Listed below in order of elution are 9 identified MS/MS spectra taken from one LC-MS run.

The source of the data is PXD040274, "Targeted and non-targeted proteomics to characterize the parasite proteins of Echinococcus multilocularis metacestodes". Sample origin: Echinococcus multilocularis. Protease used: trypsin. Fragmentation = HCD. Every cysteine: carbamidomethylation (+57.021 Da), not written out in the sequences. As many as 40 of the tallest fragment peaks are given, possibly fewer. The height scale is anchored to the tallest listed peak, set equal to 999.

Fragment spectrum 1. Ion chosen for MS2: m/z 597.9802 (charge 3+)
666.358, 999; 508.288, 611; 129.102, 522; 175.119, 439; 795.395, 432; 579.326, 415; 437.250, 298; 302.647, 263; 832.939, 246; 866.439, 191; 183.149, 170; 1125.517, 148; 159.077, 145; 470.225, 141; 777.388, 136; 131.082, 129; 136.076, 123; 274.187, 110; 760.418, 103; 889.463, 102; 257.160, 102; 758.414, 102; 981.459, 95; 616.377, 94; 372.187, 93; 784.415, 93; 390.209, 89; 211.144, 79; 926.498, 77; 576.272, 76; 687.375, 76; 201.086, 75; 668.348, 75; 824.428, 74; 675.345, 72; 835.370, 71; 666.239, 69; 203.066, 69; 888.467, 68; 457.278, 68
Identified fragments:
175.119,y1
274.187,y2
437.250,y3
508.288,y4
579.326,y5
666.358,y6
795.395,y7
866.439,y8
981.459,y9
1125.517,y11
457.278,b4
926.498,b9
257.160,y2-NH3
777.388,y7-H2O
131.082,int(SA-CO)
159.077,int(SA)
183.149,int(PL-CO)
201.086,int(AE)
203.066,int(SD)
211.144,int(PL)
470.225,int(PLGSD)
136.076,immonium Y
Sequences that fit:
1. IKNTPLGSDAESAAYVR: near certain
Formula: C77H126N22O27; Precursor mass error: +1.4 ppm; Cleavages seen: 11 of 16; Residues the ladder does not order: I1-T4, P5-L6, G7-S8
Probably co-isolated: GGVFCVADSGAR (2+, m/z 598.28): y4 390.209, y6 576.272, y7 675.345, y8 835.370

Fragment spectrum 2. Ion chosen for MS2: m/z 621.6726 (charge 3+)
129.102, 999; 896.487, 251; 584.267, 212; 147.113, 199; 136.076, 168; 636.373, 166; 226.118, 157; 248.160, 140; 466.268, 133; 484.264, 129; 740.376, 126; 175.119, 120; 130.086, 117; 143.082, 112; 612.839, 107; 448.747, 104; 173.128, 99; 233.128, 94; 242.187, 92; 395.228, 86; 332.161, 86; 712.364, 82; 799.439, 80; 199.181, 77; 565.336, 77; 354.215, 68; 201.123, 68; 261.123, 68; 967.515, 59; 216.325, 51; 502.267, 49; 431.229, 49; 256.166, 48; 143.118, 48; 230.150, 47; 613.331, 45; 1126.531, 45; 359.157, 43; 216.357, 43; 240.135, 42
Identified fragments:
147.113,y1
248.160,y2
395.228,y3
466.268,y4
565.336,y5
636.373,y6
799.439,y7
896.487,y8
448.747,y8²⁺
740.376,y13²⁺
143.082,b2
256.166,b3
967.515,b9
484.264,b9²⁺
129.102,y1-H2O
130.086,y1-NH3
230.150,y2-H2O
226.118,int(PQ)
233.128,int(PY-CO)
242.187,int(IK)
261.123,int(PY)
332.161,int(PYA)
354.215,int(KPQ)
359.157,int(KDD)
431.229,int(PYAV)
502.267,int(PYAVA)
584.267,int(PQKDD)
136.076,immonium Y
Sequences that fit:
1. AAIKPQKDDPYAVAFTK: near certain
Formula: C86H135N21O25; Precursor mass error: +1.2 ppm; Cleavages seen: 11 of 16; Residues the ladder does not order: P5-D9

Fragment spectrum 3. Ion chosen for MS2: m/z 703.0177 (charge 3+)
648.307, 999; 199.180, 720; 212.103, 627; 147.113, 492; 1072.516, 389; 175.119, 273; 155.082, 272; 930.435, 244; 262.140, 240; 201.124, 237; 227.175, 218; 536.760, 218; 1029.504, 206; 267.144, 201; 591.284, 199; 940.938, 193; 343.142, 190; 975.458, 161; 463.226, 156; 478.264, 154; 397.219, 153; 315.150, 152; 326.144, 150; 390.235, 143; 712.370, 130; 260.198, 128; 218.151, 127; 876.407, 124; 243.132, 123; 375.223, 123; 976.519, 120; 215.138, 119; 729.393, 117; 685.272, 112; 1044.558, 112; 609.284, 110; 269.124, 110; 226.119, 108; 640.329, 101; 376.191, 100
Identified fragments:
147.113,y1
218.151,y2
390.235,y4
640.329,y12²⁺
940.938,y17²⁺
227.175,b2
201.124,y2-NH3
199.180,a2
Sequences that fit:
1. LLEDDLESTDTRLTDATAK: very likely
Formula: C87H147N23O37; Precursor mass error: -0.7 ppm; Cleavages seen: 5 of 18; Residues the ladder does not order: E3-E7, S8-D15, A16-T17

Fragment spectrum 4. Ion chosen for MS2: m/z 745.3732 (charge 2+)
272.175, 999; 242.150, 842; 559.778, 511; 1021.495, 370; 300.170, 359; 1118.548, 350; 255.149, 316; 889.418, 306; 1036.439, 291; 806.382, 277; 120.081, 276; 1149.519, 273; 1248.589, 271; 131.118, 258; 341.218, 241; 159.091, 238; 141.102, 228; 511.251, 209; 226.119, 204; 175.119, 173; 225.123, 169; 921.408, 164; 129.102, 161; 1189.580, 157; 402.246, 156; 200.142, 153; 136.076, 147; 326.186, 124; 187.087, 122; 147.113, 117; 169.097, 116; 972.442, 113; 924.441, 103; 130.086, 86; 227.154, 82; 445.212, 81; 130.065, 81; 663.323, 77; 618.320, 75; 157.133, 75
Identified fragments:
175.119,y1
402.246,y3
618.320,y5
806.382,y7
921.408,y8
1036.439,y9
1149.519,y10
1248.589,y11
242.150,b2
341.218,b3
225.123,b2-NH3
Sequences that fit:
1. LQVIDDGMTDLNR: near certain
Formula: C61H104N18O23S; Precursor mass error: +5.1 ppm; Cleavages seen: 8 of 12; Residues the ladder does not order: L1-Q2, G7-M8, T9-D10, L11-N12
Probably co-isolated: WIAPPGNYNITDK (2+, m/z 744.88): y1 147.113, b2 300.170, y8 924.441, y9 1021.495, y10 1118.548, y11 1189.580

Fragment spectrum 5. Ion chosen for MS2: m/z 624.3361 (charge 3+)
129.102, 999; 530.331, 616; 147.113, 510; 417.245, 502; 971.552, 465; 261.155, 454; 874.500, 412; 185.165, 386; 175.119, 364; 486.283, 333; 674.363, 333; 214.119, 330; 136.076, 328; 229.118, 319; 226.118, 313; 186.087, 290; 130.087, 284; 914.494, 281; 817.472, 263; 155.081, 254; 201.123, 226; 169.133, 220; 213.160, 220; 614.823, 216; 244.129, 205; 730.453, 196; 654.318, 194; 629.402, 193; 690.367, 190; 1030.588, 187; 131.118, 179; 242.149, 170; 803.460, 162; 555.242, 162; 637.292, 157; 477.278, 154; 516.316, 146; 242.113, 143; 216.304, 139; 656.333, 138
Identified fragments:
147.113,y1
261.155,y2
417.245,y4
530.331,y5
629.402,y6
730.453,y7
817.472,y8
874.500,y9
971.552,y10
486.283,y10²⁺
214.119,b2
129.102,y1-H2O
130.087,y1-NH3
244.129,y2-NH3
477.278,y10-H2O²⁺
654.318,b7-H2O
155.081,int(PG)
185.165,int(VL-CO)
186.087,int(QG)
201.123,int(TV)
213.160,int(VL)
229.118,int(LD)
242.113,int(PGS)
Sequences that fit:
1. VNSQGSVLDPGSTVLGVNK: near certain
Formula: C79H135N23O29; Precursor mass error: +3.7 ppm; Cleavages seen: 10 of 18; Residues the ladder does not order: V1-N2, S3-D9, G16-V17

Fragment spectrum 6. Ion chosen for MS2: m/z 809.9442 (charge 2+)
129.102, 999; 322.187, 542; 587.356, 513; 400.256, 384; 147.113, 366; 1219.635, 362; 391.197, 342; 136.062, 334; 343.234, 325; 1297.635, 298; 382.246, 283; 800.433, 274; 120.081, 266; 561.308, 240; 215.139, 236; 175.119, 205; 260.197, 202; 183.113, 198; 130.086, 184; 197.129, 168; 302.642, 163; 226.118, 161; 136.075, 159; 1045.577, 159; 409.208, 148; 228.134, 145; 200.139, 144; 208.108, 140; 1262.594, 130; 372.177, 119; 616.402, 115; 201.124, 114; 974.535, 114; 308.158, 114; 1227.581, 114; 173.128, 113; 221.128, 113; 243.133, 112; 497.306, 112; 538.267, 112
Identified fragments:
147.113,y1
343.234,y3
587.356,y5
1219.635,y11
400.256,b4
497.306,b5
129.102,y1-H2O
130.086,y1-NH3
382.246,b4-H2O
800.433,b8-H2O
120.081,immonium F
136.075,immonium Y
Sequences that fit:
1. ASKLPTYGVDPFPVK: very likely
Formula: C77H119N17O21; Precursor mass error: -1.7 ppm; Cleavages seen: 5 of 14; Residues the ladder does not order: A1-L4, T6-D10, P11-F12, P13-V14

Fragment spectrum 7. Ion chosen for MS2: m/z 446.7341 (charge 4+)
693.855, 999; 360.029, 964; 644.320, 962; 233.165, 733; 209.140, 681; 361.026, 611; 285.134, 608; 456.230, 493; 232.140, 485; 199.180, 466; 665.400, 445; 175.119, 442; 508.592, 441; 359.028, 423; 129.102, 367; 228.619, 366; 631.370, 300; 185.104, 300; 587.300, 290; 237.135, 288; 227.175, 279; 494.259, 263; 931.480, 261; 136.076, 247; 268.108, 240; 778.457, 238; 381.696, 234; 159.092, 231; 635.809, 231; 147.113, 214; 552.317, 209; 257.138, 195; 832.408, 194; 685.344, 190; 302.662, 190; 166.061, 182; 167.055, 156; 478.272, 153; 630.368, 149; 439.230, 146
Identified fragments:
175.119,y1
232.140,y2
185.104,y3²⁺
456.230,y4
228.619,y4²⁺
494.259,y8²⁺
587.300,y9²⁺
644.320,y10²⁺
693.855,y11²⁺
508.592,y12³⁺
381.696,y12⁴⁺
635.809,y10-NH3²⁺
685.344,y11-NH3²⁺
233.165,a2
209.140,int(HV-CO)
237.135,int(HV)
257.138,int(FH-CO)
285.134,int(FH)
159.092,immonium W
Sequences that fit:
1. IFHVNWFRLDSHGR: near certain
Formula: C83H118N26O19; Precursor mass error: +0.4 ppm; Cleavages seen: 9 of 13; Residues the ladder does not order: I1-F2, F7-D10

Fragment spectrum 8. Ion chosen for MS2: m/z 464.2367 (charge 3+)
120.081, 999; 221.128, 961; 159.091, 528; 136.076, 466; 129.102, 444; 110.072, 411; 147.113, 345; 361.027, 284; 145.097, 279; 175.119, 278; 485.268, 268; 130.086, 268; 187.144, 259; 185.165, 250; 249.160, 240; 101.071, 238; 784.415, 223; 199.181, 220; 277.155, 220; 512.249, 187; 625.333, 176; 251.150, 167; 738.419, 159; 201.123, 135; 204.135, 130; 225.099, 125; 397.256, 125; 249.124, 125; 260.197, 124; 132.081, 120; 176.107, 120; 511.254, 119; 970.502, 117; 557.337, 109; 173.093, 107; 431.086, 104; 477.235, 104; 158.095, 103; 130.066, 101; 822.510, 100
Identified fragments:
147.113,y1
260.197,y2
397.256,y3
784.415,y6
970.502,y7
249.124,b2
129.102,y1-H2O
130.086,y1-NH3
477.235,y7-NH3²⁺
221.128,a2
145.097,int(TA-CO)
173.093,int(TA)
251.150,int(LH)
110.072,immonium H
120.081,immonium F
159.091,immonium W
Sequences that fit:
1. TFTAWCNLHLK: near certain
Formula: C64H95N17O16S; Precursor mass error: +1.4 ppm; Cleavages seen: 6 of 10; Residues the ladder does not order: T1-F2, T3-A4, C6-L8

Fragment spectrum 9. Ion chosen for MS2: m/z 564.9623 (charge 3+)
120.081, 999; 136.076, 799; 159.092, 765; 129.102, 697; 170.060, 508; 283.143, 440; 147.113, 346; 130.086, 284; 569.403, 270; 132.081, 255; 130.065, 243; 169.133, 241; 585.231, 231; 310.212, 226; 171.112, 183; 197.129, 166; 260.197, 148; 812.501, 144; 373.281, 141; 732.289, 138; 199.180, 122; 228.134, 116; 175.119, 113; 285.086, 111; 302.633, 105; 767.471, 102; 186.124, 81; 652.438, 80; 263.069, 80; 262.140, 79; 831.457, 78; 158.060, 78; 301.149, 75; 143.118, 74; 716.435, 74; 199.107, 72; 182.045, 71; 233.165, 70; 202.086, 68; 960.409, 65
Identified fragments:
147.113,y1
260.197,y2
373.281,y3
569.403,y5
716.435,y6
831.457,y7
129.102,y1-H2O
130.086,y1-NH3
652.438,y6-CH4SO
767.471,y7-CH4SO
585.231,b5-NH3
960.409,b8-NH3
301.149,int(DGK)
310.212,int(PVL)
120.081,immonium F
159.092,immonium W
Sequences that fit:
1. WDGKDFLDM[Oxidation]PVLIK: very likely
Formula: C79H121N17O22S; Precursor mass error: +3.4 ppm; Cleavages seen: 6 of 13; Residues the ladder does not order: W1-L7, P10-V11